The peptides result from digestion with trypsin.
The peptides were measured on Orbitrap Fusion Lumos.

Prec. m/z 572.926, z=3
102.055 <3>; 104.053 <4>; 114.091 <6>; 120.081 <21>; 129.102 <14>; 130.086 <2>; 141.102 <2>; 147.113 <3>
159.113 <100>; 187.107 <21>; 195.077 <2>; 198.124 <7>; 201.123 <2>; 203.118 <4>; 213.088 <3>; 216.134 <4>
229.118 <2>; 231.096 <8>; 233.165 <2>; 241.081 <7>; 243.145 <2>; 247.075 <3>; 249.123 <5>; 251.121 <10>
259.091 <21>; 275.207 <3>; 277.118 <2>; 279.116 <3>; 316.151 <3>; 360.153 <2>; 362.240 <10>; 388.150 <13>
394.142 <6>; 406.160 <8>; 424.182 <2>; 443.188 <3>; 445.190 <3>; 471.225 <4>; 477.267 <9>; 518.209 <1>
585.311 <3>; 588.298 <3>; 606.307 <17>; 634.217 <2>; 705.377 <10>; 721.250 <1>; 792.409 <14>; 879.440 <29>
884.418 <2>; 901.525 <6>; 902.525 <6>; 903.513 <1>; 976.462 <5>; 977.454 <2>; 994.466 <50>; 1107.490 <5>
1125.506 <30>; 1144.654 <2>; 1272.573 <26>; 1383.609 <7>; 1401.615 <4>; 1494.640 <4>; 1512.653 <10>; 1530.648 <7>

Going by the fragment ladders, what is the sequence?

For precursor m/z 572.926 and charge 3+: neutral mass 1715.756 Da.

y series, read from the C-terminus, starting from water plus a proton (19.018):
y1 147.113: +128.095 = K
y2 275.207: +128.094 = K
y3 362.240: +87.033 = S
y4 477.267: +115.027 = D
y5 606.307: +129.040 = E
y6 705.377: +99.070 = V
y7 792.409: +87.032 = S
y8 879.440: +87.031 = S
y9 994.466: +115.026 = D
y10 1125.506: +131.040 = M
y11 1272.573: +147.067 = F
y12 1401.615: +129.042 = E
y13 1530.648: +129.033 = E
MH+ - last y ion: 186.12 = maybe S + V; order not shown

The b series is read from the N-terminus and starts from a proton (1.007):
b2 187.107: +186.100 = maybe S + V; order not shown
b3 316.151: +129.044 = E
b4 445.190: +129.039 = E

So far the sequence reads <186.100>EEFMDSSVEDSKK, with masses in place of the unread parts.

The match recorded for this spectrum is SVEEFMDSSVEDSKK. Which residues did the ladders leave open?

- SV: calculated 186.100, observed 186.100
Total: 1715.756 Da calculated, 1715.756 Da from the precursor.

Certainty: very strong
Annotated peaks: 159.113 is a_2+ | 994.466 is y_9+ | 1125.506 is y_10+ | 879.440 is y_8+ | 1272.573 is y_11+ | 187.107 is b_2+ | 120.081 is F immonium | 259.091 is int. EE | 606.307 is y_5+ | 792.409 is y_7+ | 129.102 is y_1-H2O+ | 388.150 is int. EEF-H2O | 362.240 is y_3+ | 1512.653 is y_13-H2O+ | 251.121 is int. FM-CO | 705.377 is y_6+ | 477.267 is y_4+ | 231.096 is int. EE-CO | 406.160 is int. EEF | 241.081 is int. EE-H2O | 1530.648 is y_13+ | 198.124 is int. SK-H2O | 1383.609 is y_12-H2O+ | 394.142 is int. FMD | 249.123 is int. EF-CO | 1107.490 is y_10-H2O+ | 976.462 is y_9-H2O+ | 104.053 is M immonium | 1401.615 is y_12+ | 216.134 is int. SK | 588.298 is y_5-H2O+ | 247.075 is int. MD | 147.113 is y_1+ | 102.055 is E immonium | 279.116 is int. FM | 275.207 is y_2+ | 445.190 is b_4+ | 316.151 is b_3+ | 277.118 is int. EF | 201.123 is int. VE-CO | 130.086 is y_1-NH3+ | 229.118 is int. VE